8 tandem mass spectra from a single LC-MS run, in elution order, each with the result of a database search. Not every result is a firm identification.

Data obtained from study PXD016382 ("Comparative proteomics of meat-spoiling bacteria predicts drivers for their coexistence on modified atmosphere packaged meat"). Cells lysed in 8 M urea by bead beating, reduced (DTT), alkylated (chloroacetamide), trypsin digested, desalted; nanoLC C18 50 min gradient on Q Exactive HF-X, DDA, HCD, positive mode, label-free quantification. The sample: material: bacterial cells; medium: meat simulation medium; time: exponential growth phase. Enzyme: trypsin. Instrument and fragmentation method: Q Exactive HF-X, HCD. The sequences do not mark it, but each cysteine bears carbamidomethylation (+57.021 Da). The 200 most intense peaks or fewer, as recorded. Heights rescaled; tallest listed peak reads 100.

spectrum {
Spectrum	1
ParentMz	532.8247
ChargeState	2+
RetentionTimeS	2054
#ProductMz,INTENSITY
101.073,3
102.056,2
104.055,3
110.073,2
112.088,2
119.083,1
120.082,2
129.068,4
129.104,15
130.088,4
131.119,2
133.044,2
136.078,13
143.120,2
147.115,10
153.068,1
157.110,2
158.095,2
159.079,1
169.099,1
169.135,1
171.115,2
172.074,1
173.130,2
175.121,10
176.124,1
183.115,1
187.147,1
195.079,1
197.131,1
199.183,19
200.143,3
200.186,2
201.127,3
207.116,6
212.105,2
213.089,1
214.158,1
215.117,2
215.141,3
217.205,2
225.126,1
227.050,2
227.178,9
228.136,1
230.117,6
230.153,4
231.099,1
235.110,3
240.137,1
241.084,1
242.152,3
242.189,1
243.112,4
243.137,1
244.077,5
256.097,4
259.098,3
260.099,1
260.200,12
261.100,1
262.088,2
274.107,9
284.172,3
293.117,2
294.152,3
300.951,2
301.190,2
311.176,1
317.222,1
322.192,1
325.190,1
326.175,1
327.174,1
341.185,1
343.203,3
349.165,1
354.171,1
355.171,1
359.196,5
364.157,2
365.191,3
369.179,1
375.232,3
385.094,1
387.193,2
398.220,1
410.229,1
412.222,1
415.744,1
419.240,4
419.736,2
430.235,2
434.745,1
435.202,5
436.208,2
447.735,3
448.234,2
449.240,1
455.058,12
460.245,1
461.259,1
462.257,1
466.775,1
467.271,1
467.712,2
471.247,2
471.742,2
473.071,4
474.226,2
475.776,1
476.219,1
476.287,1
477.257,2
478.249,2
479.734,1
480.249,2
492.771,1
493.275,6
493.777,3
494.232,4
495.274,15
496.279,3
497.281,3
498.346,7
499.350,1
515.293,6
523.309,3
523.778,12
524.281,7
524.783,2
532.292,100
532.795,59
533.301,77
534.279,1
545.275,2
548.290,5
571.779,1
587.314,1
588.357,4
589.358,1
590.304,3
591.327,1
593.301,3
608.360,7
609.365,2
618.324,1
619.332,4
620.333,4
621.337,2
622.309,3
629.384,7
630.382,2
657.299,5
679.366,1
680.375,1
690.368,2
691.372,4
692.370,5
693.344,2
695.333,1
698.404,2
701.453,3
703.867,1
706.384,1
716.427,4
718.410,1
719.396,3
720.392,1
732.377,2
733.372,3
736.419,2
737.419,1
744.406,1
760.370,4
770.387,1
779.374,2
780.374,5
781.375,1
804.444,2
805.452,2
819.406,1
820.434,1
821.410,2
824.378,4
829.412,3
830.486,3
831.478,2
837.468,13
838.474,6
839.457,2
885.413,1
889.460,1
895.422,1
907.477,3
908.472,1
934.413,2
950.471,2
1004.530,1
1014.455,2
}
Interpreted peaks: y1 (147.115) | y2 (284.172) | y3 (398.220) | y4 (495.274) | y5 (608.360) | y6 (736.419) | y7 (837.468) | y7++ (419.240) | y8++ (475.776) | b2 (227.178) | y1-H2O (129.104) | y1-NH3 (130.088) | y4-NH3 (478.249) | y6-NH3 (719.396) | y7-H2O++ (410.229) | y8-H2O++ (466.775) | a2 (199.183) | int LPN (325.190) | int LTQ (343.203) | int PNH (349.165) | imm(Q) (101.073) | imm(H) (110.073) | a2 13C (200.186) | y4 13C (496.279) | y5 13C (609.365) | y6 13C (737.419) | y7 13C (838.474)
Candidates, best first:
1. LLTQLPNHK isolated at M+1 (99%)
Molecular formula: C48H82N14O13
Bonds covered: 8 of 8
Protein's organism: Carnobacterium maltaromaticum

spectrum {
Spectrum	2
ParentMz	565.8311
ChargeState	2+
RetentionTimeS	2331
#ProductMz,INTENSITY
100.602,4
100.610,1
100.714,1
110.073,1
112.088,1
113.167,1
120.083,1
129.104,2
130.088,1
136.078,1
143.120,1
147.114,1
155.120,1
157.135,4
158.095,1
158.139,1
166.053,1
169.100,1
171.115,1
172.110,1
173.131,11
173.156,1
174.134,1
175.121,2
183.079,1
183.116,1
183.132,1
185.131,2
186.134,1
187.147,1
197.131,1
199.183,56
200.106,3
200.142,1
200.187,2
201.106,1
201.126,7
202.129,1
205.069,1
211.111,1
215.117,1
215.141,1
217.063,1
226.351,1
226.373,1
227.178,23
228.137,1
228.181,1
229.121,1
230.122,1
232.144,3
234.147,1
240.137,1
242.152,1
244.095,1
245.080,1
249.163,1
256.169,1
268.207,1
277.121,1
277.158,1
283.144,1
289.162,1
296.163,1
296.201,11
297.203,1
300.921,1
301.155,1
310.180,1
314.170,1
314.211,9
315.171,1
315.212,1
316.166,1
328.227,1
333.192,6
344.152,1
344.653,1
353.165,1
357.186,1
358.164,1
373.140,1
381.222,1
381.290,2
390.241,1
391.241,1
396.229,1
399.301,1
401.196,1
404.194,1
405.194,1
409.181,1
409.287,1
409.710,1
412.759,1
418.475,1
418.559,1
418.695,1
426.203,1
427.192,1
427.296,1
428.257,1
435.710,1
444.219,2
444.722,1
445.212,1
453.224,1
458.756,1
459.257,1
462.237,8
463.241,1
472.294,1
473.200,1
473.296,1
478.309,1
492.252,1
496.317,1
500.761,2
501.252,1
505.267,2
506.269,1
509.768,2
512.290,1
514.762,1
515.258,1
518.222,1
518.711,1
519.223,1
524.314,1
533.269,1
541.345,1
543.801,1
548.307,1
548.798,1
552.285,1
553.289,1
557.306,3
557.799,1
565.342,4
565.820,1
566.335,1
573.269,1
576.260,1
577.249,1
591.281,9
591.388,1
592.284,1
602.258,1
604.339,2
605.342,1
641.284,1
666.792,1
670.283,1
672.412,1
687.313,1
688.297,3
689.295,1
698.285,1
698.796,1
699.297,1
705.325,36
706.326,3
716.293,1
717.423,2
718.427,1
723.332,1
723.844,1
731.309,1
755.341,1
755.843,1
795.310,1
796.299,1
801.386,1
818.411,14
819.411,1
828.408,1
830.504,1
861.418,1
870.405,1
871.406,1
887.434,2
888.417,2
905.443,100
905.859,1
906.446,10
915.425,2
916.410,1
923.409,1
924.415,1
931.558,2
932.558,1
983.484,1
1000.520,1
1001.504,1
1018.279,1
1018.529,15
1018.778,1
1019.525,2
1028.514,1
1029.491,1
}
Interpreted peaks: none made
Candidates, best first: no confident match

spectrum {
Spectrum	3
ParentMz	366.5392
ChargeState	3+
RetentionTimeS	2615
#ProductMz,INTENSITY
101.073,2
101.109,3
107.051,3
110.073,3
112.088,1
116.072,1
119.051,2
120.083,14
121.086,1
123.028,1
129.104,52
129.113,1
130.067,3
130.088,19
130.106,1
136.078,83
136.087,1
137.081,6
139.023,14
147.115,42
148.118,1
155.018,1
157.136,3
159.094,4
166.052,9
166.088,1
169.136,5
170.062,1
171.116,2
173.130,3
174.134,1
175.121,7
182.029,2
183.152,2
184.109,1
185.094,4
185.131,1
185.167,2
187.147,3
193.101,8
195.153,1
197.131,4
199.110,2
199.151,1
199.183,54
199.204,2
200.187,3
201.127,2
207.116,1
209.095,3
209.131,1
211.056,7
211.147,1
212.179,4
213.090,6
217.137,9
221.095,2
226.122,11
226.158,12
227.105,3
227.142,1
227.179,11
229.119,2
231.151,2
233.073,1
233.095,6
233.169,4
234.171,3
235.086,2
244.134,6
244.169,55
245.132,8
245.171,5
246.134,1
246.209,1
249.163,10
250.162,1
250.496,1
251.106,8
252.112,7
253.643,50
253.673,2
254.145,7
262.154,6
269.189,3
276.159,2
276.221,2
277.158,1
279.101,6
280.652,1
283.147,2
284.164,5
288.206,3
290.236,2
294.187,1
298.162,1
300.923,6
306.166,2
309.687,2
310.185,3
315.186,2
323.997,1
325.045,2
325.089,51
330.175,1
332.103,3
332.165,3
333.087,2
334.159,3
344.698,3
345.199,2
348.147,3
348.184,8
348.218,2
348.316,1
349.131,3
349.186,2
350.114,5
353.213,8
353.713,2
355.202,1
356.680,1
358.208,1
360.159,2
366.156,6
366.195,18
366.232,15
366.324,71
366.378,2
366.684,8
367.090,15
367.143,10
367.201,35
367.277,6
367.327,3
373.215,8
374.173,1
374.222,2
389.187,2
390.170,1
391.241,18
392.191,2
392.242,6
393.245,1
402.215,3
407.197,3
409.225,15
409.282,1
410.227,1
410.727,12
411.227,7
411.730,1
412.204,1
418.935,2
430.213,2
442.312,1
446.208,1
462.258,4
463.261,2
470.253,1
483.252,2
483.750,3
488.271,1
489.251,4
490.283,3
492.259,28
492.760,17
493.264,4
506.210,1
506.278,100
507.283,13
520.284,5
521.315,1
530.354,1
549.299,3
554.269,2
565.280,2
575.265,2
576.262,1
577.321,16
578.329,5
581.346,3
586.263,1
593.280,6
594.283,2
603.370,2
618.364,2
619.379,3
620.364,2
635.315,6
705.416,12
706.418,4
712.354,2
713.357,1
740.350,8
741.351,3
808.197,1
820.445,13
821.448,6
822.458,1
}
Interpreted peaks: y1 (147.115) | y2 (244.169) | y3 (391.241) | y4 (577.321) | y5 (705.416) | y5++ (353.213) | y6 (820.445) | y6++ (410.727) | y7++ (492.259) | b2 (277.158) | b4 (520.284) | y1-H2O (129.104) | y1-NH3 (130.088) | y2-H2O (226.158) | y2-NH3 (227.142) | y4-NH3++ (280.652) | y5-NH3++ (344.698) | y6-NH3++ (402.215) | y7-H2O++ (483.252) | y7-NH3++ (483.750) | b3-H2O (374.173) | a2 (249.163) | int YDK (407.197) | int DKW (430.213) | int KWF (462.258) | int YDKW (593.280) | imm(K) (101.109) | imm(F) (120.083) | imm(Y) (136.078) | imm(W) (159.094) | imm(F) 13C (121.086) | imm(Y) 13C (137.081) | y1 13C (148.118) | y2 13C (245.171) | y5-NH3++ 13C (345.199) | y5++ 13C (353.713) | y3 13C (392.242) | y3 13C2 (393.245) | y6++ 13C (411.227) | y6++ 13C2 (411.730) | int KWF 13C (463.261) | y7++ 13C (492.760) | y7++ 13C2 (493.264) | y4 13C (578.329) | int YDKW 13C (594.283) | y5 13C (706.418) | y6 13C (821.448) | y6 13C2 (822.458)
Candidates, best first:
1. IYDKWFPK isolated at M+1 (99%)
Molecular formula: C56H77N11O12
Bonds covered: 7 of 7
Protein's organism: Carnobacterium maltaromaticum

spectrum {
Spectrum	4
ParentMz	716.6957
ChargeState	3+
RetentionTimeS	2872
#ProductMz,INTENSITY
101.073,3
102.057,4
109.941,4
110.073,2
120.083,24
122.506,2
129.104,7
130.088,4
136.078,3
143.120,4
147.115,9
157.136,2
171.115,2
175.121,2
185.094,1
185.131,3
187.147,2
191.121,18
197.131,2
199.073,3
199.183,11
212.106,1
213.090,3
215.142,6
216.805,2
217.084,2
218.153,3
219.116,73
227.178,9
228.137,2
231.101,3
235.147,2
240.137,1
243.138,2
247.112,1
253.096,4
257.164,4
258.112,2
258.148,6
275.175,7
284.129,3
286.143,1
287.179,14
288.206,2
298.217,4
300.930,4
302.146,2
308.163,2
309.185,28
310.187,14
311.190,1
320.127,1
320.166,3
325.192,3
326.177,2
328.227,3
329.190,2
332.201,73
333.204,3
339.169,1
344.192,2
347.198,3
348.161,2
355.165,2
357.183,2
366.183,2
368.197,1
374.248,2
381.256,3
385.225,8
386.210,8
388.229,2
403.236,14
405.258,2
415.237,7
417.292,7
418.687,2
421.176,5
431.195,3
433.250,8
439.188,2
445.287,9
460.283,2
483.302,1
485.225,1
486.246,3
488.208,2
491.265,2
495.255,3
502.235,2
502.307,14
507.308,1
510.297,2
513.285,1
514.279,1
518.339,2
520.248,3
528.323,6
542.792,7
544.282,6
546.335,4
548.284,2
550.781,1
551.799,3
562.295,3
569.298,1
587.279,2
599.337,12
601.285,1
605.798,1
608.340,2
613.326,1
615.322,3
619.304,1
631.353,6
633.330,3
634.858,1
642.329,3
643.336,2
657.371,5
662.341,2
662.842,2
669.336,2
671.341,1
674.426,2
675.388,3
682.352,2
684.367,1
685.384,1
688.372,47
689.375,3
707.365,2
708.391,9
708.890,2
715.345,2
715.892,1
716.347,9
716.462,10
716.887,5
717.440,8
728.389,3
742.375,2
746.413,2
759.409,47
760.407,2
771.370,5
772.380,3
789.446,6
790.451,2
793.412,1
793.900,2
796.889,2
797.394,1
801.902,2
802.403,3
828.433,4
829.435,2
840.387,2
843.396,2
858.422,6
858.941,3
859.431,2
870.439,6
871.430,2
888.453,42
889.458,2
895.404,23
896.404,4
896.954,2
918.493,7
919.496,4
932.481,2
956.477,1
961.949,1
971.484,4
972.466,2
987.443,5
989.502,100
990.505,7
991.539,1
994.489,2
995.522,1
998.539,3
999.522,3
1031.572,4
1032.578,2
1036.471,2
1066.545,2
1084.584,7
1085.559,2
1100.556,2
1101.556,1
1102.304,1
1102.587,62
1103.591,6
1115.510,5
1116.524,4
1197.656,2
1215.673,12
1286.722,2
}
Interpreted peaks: y1 (147.115) | y2 (218.153) | y3 (347.198) | y4 (460.283) | y6 (674.426) | y7 (789.446) | y8 (918.493) | y9 (1031.572) | b4 (513.285) | b5 (642.329) | b6 (771.370) | b8 (987.443) | b9 (1115.510) | y1-H2O (129.104) | y1-NH3 (130.088) | y3-H2O (329.190) | b7-H2O (840.387) | b8-H2O++ (485.225) | b10-H2O++ (605.798) | imm(Q) (101.073) | imm(E) (102.057) | b5 13C (643.336) | b6 13C (772.380) | y7 13C (790.451) | y8 13C (919.496) | y9 13C (1032.578)
Candidates, best first:
1. RLNEEESEQLEDTLIEAK isolated at M+2 (85%)
Molecular formula: C89H148N24O37
Bonds covered: 12 of 17
Protein's organism: Carnobacterium maltaromaticum

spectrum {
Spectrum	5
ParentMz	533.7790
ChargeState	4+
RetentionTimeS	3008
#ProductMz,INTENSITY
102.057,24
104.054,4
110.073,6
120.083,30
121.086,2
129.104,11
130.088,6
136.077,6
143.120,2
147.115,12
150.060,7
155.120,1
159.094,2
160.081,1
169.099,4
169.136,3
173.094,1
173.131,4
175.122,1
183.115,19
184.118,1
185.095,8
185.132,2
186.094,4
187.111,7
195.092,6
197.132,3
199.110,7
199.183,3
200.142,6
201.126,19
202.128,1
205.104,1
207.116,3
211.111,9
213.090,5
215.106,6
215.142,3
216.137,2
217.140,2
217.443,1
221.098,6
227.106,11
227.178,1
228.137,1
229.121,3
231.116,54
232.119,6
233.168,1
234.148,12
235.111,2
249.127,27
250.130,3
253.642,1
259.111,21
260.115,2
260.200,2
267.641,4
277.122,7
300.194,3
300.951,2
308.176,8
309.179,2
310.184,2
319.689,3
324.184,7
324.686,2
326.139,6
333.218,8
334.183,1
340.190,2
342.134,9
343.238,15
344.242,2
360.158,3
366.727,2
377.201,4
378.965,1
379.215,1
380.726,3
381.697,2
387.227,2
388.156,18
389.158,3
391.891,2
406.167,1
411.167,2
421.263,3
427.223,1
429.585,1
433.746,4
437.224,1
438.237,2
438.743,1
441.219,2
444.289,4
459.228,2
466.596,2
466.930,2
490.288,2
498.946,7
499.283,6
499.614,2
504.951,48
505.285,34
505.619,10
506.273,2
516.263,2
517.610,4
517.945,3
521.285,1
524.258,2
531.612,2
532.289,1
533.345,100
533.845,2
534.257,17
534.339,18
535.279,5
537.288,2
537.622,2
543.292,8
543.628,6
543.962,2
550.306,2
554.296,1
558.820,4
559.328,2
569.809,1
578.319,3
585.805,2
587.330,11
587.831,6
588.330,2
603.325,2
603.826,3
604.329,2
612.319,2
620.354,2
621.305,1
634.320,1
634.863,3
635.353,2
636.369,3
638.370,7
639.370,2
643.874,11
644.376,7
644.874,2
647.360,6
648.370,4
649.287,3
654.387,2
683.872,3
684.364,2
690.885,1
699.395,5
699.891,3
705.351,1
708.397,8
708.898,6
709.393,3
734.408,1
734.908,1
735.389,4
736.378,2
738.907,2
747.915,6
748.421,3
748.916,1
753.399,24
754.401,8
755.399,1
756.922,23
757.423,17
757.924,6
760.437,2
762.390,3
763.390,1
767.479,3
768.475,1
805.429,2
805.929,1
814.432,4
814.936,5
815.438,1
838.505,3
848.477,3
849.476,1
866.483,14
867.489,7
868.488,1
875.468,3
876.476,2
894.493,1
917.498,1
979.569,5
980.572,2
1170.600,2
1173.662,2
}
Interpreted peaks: y1 (147.115) | y3 (343.238) | y4 (444.289) | y6 (638.370) | y6++ (319.689) | y7 (753.399) | y7++ (377.201) | y8 (866.483) | y8++ (433.746) | y9 (979.569) | y9++ (490.288) | y10++ (558.820) | y11 (1173.662) | y11++ (587.330) | y11+++ (391.891) | y12++ (643.874) | y12+++ (429.585) | y13++ (708.397) | y14++ (756.922) | y14+++ (504.951) | y15++ (814.432) | y15+++ (543.292) | b2 (277.122) | b3 (406.167) | y1-H2O (129.104) | y1-NH3 (130.088) | y6-H2O (620.354) | y7-H2O (735.389) | y7-NH3 (736.378) | y8-H2O (848.477) | y10-NH3++ (550.306) | y11-H2O++ (578.319) | y12-H2O++ (634.863) | y12-NH3++ (635.353) | y13-H2O++ (699.395) | y14-H2O++ (747.915) | y15-H2O++ (805.429) | b2-H2O (259.111) | b3-H2O (388.156) | a1 (102.057) | a2 (249.127) | int PV-CO (169.136) | int DP-CO (185.095) | int VD-CO (187.111) | int GH (195.092) | int PV (197.132) | int TP (199.110) | int II-CO (199.183) | int EV-CO (201.126) | int EV-H2O (211.111) | int DP (213.090) | int VD (215.106) | int PE (227.106) | int II (227.178) | int EV (229.121) | int IGH (308.176) | int PEI (340.190) | int DPE (342.134) | int N(+0.98)GHT (411.167) | int IGHI (421.263) | int PEIGHI (647.360) | imm(H) (110.073) | imm(F) (120.083) | imm(F) 13C (121.086) | int EV-CO 13C (202.128) | a2 13C (250.130) | b2-H2O 13C (260.115) | int IGH 13C (309.179) | y3 13C (344.242) | b3-H2O 13C (389.158) | y14+++ 13C (505.285) | y14+++ 13C2 (505.619) | y15+++ 13C (543.628) | y15+++ 13C2 (543.962) | y11++ 13C (587.831) | y11++ 13C2 (588.330) | y6 13C (639.370) | y12++ 13C (644.376) | y12++ 13C2 (644.874) | y13-H2O++ 13C (699.891) | y13++ 13C (708.898) | y14-H2O++ 13C (748.421) | y14-H2O++ 13C2 (748.916) | y7 13C (754.401) | y7 13C2 (755.399) | y14++ 13C (757.423) | y14++ 13C2 (757.924) | y15-H2O++ 13C (805.929) | y15++ 13C (814.936) | y15++ 13C2 (815.438) | y8-H2O 13C (849.476) | y8 13C (867.489) | y8 13C2 (868.488) | y9 13C (980.572)
Candidates, best first:
1. EFEVDPEIGHIIN(+0.98)GHTPVK (99%)
Molecular formula: C96H146N24O31
Bonds covered: 15 of 18
Protein's organism: Carnobacterium maltaromaticum

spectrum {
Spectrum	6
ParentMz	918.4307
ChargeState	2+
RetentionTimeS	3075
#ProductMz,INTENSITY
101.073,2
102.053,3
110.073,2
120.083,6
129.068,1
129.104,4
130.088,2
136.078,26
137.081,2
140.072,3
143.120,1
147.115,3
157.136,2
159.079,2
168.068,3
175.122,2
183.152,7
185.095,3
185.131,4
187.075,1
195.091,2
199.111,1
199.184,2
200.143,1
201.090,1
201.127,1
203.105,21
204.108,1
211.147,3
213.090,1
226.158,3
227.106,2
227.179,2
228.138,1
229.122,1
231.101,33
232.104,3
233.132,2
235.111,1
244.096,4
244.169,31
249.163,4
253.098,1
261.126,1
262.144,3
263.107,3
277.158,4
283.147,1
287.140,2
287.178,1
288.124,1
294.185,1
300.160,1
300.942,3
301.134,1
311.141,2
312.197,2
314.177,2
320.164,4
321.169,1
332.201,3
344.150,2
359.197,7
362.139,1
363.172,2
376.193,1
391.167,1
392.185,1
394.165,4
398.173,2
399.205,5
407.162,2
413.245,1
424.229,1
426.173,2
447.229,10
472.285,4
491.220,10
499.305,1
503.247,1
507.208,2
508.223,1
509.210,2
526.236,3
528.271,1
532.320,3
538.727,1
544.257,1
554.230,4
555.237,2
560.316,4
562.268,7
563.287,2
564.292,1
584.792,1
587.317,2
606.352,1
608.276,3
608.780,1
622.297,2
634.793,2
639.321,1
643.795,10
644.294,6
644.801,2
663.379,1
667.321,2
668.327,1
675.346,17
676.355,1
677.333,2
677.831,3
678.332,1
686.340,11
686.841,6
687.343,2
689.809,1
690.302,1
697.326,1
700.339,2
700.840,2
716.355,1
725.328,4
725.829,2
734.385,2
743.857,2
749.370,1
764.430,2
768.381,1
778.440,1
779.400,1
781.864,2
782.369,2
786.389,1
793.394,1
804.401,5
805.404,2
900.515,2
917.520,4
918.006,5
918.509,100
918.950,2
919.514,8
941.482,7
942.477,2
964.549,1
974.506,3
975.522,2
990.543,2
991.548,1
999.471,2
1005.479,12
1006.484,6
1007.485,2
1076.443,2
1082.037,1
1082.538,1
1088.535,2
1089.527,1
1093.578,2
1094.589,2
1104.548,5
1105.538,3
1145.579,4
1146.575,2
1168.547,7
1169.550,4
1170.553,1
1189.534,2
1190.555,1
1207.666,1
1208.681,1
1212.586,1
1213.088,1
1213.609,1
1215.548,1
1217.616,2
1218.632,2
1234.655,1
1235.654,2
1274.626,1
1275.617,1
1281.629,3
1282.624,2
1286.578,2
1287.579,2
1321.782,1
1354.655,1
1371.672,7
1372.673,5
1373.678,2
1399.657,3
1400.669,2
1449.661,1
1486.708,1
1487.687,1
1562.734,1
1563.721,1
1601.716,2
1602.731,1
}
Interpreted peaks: y1 (175.122) | y9 (1005.479) | y9++ (503.247) | y10 (1168.547) | y11 (1281.629) | b2 (129.068) | b3 (244.096) | b4 (391.167) | b5 (554.230) | b6 (667.321) | y5-CH4SO (499.305) | y9-CH4SO (941.482) | y10-CH4SO (1104.548) | a2 (101.073) | a4 (363.172) | a5 (526.236) | a6 (639.321) | imm(F) (120.083) | imm(Y) (136.078) | imm(Y) 13C (137.081) | b5 13C (555.237) | b6 13C (668.327) | y9 13C (1006.484) | y9 13C2 (1007.485) | y10 13C (1169.550) | y10 13C2 (1170.553) | y11 13C (1282.624)
Candidates, best first:
1. GADFYIYPETDM(+15.99)GAIR isolated at M+1 (85%)
Molecular formula: C82H119N19O27S
Bonds covered: 7 of 15
Protein's organism: Carnobacterium maltaromaticum

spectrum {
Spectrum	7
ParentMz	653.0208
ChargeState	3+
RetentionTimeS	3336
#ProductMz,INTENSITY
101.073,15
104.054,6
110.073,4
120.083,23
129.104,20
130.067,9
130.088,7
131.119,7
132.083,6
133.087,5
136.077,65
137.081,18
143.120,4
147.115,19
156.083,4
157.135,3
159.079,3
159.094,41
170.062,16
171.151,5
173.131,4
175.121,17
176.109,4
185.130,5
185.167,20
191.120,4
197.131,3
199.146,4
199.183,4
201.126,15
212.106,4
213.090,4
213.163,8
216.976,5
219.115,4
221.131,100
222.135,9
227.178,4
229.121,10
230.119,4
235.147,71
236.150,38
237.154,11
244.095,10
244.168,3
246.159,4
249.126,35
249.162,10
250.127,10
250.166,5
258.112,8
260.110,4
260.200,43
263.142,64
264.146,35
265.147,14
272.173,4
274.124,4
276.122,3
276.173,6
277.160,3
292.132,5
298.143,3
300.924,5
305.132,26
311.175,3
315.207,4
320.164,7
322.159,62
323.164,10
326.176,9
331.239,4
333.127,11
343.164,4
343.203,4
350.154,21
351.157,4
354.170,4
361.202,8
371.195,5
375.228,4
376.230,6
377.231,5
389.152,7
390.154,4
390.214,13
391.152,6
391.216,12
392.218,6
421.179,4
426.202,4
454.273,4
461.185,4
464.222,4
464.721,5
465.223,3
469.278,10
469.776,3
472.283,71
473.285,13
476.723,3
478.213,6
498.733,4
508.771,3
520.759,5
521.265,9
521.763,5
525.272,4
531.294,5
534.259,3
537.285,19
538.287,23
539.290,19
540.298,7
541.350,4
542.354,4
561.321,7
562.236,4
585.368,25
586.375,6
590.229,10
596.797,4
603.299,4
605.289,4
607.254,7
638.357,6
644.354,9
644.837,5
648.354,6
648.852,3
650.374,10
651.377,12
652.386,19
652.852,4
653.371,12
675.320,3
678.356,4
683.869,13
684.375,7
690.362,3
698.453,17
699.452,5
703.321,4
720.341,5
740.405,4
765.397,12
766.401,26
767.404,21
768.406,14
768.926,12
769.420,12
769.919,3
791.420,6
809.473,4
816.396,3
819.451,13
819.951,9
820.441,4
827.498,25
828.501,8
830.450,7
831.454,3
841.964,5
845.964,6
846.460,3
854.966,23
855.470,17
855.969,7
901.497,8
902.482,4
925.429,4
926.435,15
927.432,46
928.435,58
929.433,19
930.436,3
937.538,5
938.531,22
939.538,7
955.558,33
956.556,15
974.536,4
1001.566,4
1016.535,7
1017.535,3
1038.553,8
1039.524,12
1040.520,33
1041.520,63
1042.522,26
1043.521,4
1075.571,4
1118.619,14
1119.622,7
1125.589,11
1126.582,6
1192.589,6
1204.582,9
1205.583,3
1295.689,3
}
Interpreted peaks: y1 (147.115) | y2 (260.200) | y3 (331.239) | y8 (830.450) | y9 (901.497) | y10 (1038.553) | y11 (1125.589) | y13 (1295.689) | y13++ (648.354) | y14++ (683.869) | y15++ (740.405) | y16++ (768.926) | y17++ (819.451) | y18++ (854.966) | b2 (249.126) | b3 (320.164) | y1-H2O (129.104) | y1-NH3 (130.088) | y18-H2O++ (845.964) | b7-H2O (644.354) | a2 (221.131) | int D(-18.01)SL (298.143) | int ATGI (343.203) | imm(M) (104.054) | imm(H) (110.073) | imm(F) (120.083) | a2 13C (222.135) | b2 13C (250.127) | y13++ 13C (648.852) | y14++ 13C (684.375) | y17++ 13C (819.951) | y8 13C (831.454) | y18-H2O++ 13C (846.460) | y18++ 13C (855.470) | y18++ 13C2 (855.969)
Candidates, best first:
1. TFATGIAGISHAAD(-18.01)SLMAIK (55%)
2. TFATGIAGISHAADS(-18.01)LMAIK (30%)
The site of the modification is ambiguous.

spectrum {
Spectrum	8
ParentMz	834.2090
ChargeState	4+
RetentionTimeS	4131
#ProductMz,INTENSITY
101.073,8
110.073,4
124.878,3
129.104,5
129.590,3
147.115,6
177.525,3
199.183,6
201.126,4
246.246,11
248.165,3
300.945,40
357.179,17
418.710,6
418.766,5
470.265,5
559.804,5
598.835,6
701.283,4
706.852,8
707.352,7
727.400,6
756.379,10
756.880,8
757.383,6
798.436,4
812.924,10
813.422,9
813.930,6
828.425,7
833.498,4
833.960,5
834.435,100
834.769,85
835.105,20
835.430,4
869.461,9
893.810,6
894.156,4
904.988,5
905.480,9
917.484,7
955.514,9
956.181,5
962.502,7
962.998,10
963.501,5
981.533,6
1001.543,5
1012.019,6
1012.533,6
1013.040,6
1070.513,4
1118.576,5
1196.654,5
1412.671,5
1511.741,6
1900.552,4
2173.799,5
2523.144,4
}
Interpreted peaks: y1 (147.115) | y7 (905.480) | y11 (1412.671) | y11++ (706.852) | y12 (1511.741) | y12++ (756.379) | y13++ (812.924) | y14++ (869.461) | y15++ (904.988) | y16++ (962.502) | y17++ (1012.019) | b3 (357.179) | b4 (470.265) | b11 (1196.654) | b11++ (598.835) | y1-H2O (129.104) | a2 (201.126) | imm(Q) (101.073) | y11++ 13C (707.352) | y12++ 13C (756.880) | y12++ 13C2 (757.383) | y13++ 13C (813.422) | y13++ 13C2 (813.930) | y16++ 13C (962.998) | y16++ 13C2 (963.501)
Candidates, best first:
1. LDQILAGKLDEIVDALIVYDQTEKLEQMK isolated at M+2 (90%)
Molecular formula: C148H247N35O49S
Bonds covered: 12 of 28
Protein's organism: Carnobacterium maltaromaticum